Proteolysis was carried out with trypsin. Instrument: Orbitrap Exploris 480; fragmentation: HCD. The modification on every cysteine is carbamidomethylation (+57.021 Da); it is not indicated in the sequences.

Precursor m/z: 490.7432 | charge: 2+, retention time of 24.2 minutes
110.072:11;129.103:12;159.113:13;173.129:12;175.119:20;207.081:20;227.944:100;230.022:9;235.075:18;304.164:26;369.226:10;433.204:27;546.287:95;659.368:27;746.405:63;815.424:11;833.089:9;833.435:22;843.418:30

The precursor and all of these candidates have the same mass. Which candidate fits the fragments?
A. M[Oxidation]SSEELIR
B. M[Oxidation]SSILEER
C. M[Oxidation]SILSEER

Candidate B.

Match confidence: 90%
Annotation:
175.12	y1
207.08	a2
235.08	b2
304.16	y2
433.20	y3
546.29	y4
659.37	y5
746.41	y6
815.42	y7-H2O
833.44	y7